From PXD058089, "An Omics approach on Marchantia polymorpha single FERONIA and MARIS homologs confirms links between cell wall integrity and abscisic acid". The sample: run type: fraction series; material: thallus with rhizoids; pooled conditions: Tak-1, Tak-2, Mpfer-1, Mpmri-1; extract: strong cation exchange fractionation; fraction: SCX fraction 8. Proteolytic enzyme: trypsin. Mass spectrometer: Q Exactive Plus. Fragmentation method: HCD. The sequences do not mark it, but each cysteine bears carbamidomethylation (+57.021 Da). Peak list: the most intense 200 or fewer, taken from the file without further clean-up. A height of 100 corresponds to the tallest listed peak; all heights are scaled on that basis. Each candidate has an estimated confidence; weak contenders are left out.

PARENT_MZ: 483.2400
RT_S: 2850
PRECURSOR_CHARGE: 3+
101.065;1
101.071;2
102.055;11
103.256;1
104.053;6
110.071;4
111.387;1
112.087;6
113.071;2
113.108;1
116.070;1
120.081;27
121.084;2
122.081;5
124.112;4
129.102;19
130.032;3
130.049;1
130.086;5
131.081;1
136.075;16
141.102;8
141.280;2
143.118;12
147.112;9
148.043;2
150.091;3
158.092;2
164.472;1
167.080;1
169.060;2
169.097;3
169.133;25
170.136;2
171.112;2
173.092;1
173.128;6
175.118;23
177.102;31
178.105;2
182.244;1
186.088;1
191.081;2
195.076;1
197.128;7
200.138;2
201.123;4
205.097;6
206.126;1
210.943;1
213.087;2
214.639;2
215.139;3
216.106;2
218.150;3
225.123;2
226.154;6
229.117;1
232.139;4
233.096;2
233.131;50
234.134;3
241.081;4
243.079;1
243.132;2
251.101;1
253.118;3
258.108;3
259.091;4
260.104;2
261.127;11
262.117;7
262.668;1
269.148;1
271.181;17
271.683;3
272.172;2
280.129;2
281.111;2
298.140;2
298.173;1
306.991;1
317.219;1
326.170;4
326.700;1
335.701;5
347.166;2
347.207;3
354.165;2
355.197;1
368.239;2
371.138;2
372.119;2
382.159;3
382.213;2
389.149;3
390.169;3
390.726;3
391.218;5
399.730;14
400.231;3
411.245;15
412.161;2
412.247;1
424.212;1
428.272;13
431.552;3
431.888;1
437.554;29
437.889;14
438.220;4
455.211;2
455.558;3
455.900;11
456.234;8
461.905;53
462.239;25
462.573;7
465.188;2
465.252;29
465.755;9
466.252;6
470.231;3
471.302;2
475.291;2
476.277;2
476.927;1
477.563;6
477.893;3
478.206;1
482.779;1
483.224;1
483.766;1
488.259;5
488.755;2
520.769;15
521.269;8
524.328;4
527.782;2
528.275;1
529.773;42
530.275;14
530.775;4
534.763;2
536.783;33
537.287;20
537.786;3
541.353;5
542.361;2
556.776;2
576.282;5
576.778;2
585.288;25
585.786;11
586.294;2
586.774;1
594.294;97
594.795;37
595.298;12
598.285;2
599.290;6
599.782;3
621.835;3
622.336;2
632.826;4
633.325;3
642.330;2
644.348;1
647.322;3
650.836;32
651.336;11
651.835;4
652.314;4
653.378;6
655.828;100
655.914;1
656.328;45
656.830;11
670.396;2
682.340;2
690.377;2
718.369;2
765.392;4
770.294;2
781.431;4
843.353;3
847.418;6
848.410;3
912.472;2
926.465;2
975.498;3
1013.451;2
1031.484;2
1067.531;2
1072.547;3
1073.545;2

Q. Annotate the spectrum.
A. 175.118 -> y(1)+; 428.272 -> y(3)+; 214.639 -> y(3)++; 541.353 -> y(4)+; 271.181 -> y(4)++; 670.396 -> y(5)+; 335.701 -> y(5)++; 399.730 -> y(6)++; 465.252 -> y(7)++; 529.773 -> y(8)++; 594.294 -> y(9)++; 650.836 -> y(10)++; 261.127 -> b(2)+; 390.169 -> b(3)+; 158.092 -> y(1)-NH3+; 411.245 -> y(3)-NH3+; 206.126 -> y(3)-NH3++; 524.328 -> y(4)-NH3+; 262.668 -> y(4)-NH3++; 653.378 -> y(5)-NH3+; 326.700 -> y(5)-H2O++; 781.431 -> y(6)-NH3+; 390.726 -> y(6)-H2O++; 391.218 -> y(6)-NH3++; 912.472 -> y(7)-NH3+; 520.769 -> y(8)-H2O++; 585.288 -> y(9)-H2O++; 197.128 -> b(2)-CH4SO+; 326.170 -> b(3)-CH4SO+; 455.211 -> b(4)-CH4SO+; 843.353 -> b(7)-CH4SO+; 233.131 -> a(2)+; 461.905 -> precursor-CH4SO+++; 477.563 -> precursor-NH3+++; 215.139 -> int LE-CO; 225.123 -> int LE-H2O; 241.081 -> int EE-H2O; 243.132 -> int LE; 258.108 -> int QE; 259.091 -> int EE; 260.104 -> int MQ; 371.138 -> int EMQ-H2O; 389.149 -> int EMQ; 101.071 -> imm. Q; 102.055 -> imm. E; 104.053 -> imm. M; 112.087 -> imm. R-NH3; 234.134 -> a(2)+ isotope; 271.683 -> y(4)++ isotope; 400.231 -> y(6)++ isotope; 412.247 -> y(3)-NH3+ isotope; 462.239 -> precursor-CH4SO+++ isotope; 462.573 -> precursor-CH4SO+++ 2nd isotope; 465.755 -> y(7)++ isotope; 466.252 -> y(7)++ 2nd isotope; 477.893 -> precursor-NH3+++ isotope; 521.269 -> y(8)-H2O++ isotope; 530.275 -> y(8)++ isotope; 530.775 -> y(8)++ 2nd isotope; 542.361 -> y(4)+ isotope; 585.786 -> y(9)-H2O++ isotope; 594.795 -> y(9)++ isotope; 595.298 -> y(9)++ 2nd isotope; 651.336 -> y(10)++ isotope; 651.835 -> y(10)++ 2nd isotope

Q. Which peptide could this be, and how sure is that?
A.
* M[Oxidation]LEEMQEIPRR (99%)
Looks chimeric with: GFGIPKEDQGTVAK, 3+, precursor 482.92. Ions: 147.112 -> y(1)+; 205.097 -> b(2)+; 218.150 -> y(2)+; 262.117 -> b(3)+; 317.219 -> y(3)+; 718.369 -> y(7)+; 847.418 -> y(8)+